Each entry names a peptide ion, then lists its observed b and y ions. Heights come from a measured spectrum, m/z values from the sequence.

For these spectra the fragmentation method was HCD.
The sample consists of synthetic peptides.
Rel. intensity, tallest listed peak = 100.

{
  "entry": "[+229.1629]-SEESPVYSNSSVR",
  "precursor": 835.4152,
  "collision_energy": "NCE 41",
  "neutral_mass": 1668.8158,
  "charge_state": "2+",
  "data": [[175.119,100,"y1"],[274.187,15,"y2"],[317.202,41,"b1"],[361.219,13,"y3"],[446.245,60,"b2"],[448.251,16,"y4"],[562.294,11,"y5"],[575.287,76,"b3"],[649.326,20,"y6"],[662.319,98,"b4"],[759.372,16,"b5"],[812.390,21,"y7"],[858.441,88,"b6"],[911.458,7,"y8"],[1008.511,45,"y9"],[1021.504,21,"b7"],[1095.543,40,"y10"],[1108.536,8,"b8"],[1222.579,5,"b9"],[1224.585,23,"y11"],[1309.611,2,"b10"],[1353.628,9,"y12"],[1396.643,2,"b11"]]
}

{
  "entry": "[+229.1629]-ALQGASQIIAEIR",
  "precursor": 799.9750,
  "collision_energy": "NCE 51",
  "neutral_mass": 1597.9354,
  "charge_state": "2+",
  "data": [[175.119,70,"y1"],[288.203,47,"y2"],[301.207,100,"b1"],[414.291,42,"b2"],[417.246,3,"y3"],[488.283,5,"y4"],[542.350,32,"b3"],[599.371,46,"b4"],[601.367,4,"y5"],[670.409,27,"b5"],[714.451,2,"y6"],[757.441,18,"b6"],[885.499,13,"b7"],[998.583,1,"b8"]]
}

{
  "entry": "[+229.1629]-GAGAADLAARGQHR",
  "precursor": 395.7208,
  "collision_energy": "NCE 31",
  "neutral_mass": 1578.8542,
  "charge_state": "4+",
  "data": [[175.119,25,"y1"],[287.192,3,"b1"],[303.511,2,"y8³⁺"],[312.178,2,"y2"],[358.229,9,"b2"],[362.702,24,"y6²⁺"],[398.220,100,"y7²⁺"],[415.250,62,"b3"],[454.762,77,"y8²⁺"],[486.287,86,"b4"],[497.258,7,"y4"],[512.276,86,"y9²⁺"],[547.794,29,"y10²⁺"],[557.324,18,"b5"],[583.313,1,"y11²⁺"],[672.351,33,"b6"]]
}

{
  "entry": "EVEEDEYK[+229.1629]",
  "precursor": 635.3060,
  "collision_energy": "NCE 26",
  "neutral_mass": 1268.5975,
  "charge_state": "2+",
  "data": [[229.118,27,"b2"],[358.161,12,"b3"],[376.276,87,"y1"],[521.251,29,"y6²⁺"],[539.339,100,"y2"],[668.382,47,"y3"],[783.409,78,"y4"],[912.451,42,"y5"],[1041.494,59,"y6"]]
}

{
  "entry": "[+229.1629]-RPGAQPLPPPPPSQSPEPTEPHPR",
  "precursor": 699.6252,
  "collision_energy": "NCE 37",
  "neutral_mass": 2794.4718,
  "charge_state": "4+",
  "data": [[175.119,5,"y1"],[253.645,1,"y4²⁺"],[272.172,7,"y2"],[370.224,32,"b5²⁺"],[386.271,3,"b1"],[417.217,10,"y7²⁺"],[418.751,5,"b6²⁺"],[475.293,100,"b7²⁺"],[506.283,20,"y4"],[523.819,27,"b8²⁺"],[530.265,3,"y9²⁺"],[572.345,21,"b9²⁺"],[620.872,11,"b10²⁺"],[635.326,2,"y5"],[669.398,3,"b11²⁺"],[736.374,4,"y6"],[739.441,3,"b5"],[761.441,4,"b13²⁺"],[778.379,2,"y14²⁺"],[825.470,3,"b14²⁺"],[833.426,36,"y7"],[868.986,3,"b15²⁺"],[875.431,1,"y16²⁺"],[949.578,11,"b7"],[962.469,4,"y8"],[1046.631,3,"b8"],[1059.522,28,"y9"],[1143.684,1,"b9"],[1146.554,9,"y10"],[1274.612,2,"y11"],[1361.644,3,"y12"],[1458.697,5,"y13"],[1555.750,2,"y14"]]
}

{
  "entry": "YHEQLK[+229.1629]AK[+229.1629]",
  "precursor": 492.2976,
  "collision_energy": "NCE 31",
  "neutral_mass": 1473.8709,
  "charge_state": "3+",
  "data": [[301.130,39,"b2"],[376.276,6,"y1"],[402.789,15,"y3²⁺"],[430.172,9,"b3"],[447.313,6,"y2"],[459.331,15,"y4²⁺"],[514.790,3,"b6²⁺"],[523.360,34,"y5²⁺"],[558.231,2,"b4"],[587.882,100,"y6²⁺"],[656.411,3,"y7²⁺"],[671.315,1,"b5"]]
}